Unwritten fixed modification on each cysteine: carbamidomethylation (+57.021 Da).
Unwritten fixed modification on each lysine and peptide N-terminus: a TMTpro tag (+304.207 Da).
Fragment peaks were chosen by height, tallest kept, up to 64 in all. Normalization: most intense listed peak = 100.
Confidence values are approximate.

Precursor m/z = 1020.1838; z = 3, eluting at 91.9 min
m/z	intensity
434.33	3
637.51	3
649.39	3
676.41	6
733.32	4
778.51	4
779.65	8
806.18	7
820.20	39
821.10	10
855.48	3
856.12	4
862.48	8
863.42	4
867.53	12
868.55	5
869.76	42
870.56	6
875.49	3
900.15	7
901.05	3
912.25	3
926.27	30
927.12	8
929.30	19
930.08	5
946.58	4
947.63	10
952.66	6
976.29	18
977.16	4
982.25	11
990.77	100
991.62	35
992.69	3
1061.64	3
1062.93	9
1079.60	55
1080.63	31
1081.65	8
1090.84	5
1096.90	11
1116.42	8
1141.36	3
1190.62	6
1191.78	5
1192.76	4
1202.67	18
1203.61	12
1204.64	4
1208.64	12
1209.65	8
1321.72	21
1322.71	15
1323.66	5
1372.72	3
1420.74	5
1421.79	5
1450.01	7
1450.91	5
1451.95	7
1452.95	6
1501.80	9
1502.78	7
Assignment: ELEGEQPDGLEHVLEPDTEKAD, 99%
Chemical formula: C119[13C]14H210N28[15N]4O49
Monoisotopic mass: 3057.5275 Da
Explained intensity: 71%
Bond coverage: 13 of 21
Protein's organism: Rattus norvegicus
Neutral mass: 3057.530 Da
Peak labels: 637.51 [y3 +KAD], 867.53 [y5 +TE], 1079.60 [y7 +PD], 1208.64 [y8 +E], 1321.72 [y9 +L], 1420.74 [y10 +V], 779.65 [y11^2+ +H], 929.30 [y14^2+ +GLE], 434.33 [b1 +E], 676.41 [b3 +LE], 862.48 [b5 +GE], 1202.67 [b8 +QPD], 1372.72 [b10 +GL], 1501.80 [b11 +E], 820.20 [b12^2+ +H], 869.76 [b13^2+ +V], 926.27 [b14^2+ +L], 990.77 [b15^2+ +E], 1096.90 [b17^2+ +PD], 976.29 [b21^3+], 1061.64 [y7-18], 1190.62 [y8-18], 863.42 [b5 isotope], 868.55 [y5 isotope], 1080.63 [y7 isotope], 1191.78 [y8-18 isotope], 1203.61 [b8 isotope], 1209.65 [y8 isotope], 1322.71 [y9 isotope], 1421.79 [y10 isotope], 1502.78 [b11 isotope]

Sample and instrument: The sample material stems from Rattus norvegicus. Experimental condition: material: neurointermediate lobe of pituitary; strain: Sprague Dawley; fraction: 10. The digestion used trypsin. Instrument = Orbitrap Fusion Lumos; fragmentation = CID. Expect fragment mass errors of up to 0.5 m/z.